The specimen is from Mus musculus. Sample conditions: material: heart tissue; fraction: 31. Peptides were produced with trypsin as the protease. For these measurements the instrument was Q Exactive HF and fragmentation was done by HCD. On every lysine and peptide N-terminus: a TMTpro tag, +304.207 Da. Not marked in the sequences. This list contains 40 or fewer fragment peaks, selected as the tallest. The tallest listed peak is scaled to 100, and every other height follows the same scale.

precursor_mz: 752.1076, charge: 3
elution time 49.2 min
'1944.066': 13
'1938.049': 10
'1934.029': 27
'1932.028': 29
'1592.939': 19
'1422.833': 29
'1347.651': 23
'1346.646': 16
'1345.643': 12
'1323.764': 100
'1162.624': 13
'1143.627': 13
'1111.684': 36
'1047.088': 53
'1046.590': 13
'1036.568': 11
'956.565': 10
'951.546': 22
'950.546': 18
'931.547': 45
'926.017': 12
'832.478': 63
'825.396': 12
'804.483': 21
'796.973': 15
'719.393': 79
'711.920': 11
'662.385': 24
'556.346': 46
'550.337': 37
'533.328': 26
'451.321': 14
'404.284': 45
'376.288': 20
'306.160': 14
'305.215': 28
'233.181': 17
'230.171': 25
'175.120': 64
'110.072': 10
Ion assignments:
  175.120 y1
  305.215 whole tag
  376.288 a1
  404.284 b1
  533.328 b2
  550.337 y4
  556.346 y6++
  662.385 y8++
  711.920 y9++
  719.393 b4
  796.973 y11++
  804.483 a5
  832.478 b5
  926.017 y13++
  931.547 b6
  1036.568 internal-PDKEYV
  1111.684 y6
  1143.627 b8
  1323.764 y8
  1422.833 y9
  1592.939 y11
Leading candidate: VEEGIVPDKEYVLR
Probability: 0.99
Not ruled out: none
PTMs: only the fixed ones
Formula: C90[13C]14H170N20[15N]4O30
Mass error: +6.4 ppm
Bond coverage: 9 of 13
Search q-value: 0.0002
Species: Mus musculus
Residues whose order the peaks leave open: P7-D8, K9-E10, Y11-L13